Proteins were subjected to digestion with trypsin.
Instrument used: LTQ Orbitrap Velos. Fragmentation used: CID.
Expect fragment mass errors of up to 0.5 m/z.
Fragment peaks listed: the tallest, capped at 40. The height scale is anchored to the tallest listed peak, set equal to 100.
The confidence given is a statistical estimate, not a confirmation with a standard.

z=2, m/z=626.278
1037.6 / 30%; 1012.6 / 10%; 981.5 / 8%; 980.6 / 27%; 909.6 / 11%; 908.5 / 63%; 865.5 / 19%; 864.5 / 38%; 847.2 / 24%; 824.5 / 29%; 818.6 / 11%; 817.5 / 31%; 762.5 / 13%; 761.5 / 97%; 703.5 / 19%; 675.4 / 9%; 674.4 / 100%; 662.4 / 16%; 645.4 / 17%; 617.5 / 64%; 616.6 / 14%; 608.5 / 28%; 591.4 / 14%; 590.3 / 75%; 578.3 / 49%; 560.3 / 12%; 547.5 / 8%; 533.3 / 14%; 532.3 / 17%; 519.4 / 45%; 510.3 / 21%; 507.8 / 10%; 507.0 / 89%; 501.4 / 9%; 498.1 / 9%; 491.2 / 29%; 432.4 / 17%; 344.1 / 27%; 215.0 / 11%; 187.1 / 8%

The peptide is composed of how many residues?
Residues: 11.

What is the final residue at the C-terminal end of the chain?
R, arginine.

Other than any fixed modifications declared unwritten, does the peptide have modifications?
None to report.

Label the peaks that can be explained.
* 674.4 = y6
* 761.5 = y7 +S
* 908.5 = y8 +F
* 1037.6 = y9 +E
* 519.4 = y9(2+)
* 215.0 = b2 +DV
* 344.1 = b3 +E
* 491.2 = b4 +F
* 578.3 = b5 +S
* 510.3 = y9-H2O(2+)
* 187.1 = a2
* 560.3 = y5-NH3 or b5-H2O
* 617.5 = prec-H2O(2+)
* 762.5 = y7 M+1
* 909.6 = y8 M+1

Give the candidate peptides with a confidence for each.
* DVEFSPEDASR - 0.99

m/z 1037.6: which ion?
The ion observed at m/z 1037.6 is y9. It represents the last 9 residues (EFSPEDASR), charge 1+.

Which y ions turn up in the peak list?
y6, y7, y8 and y9.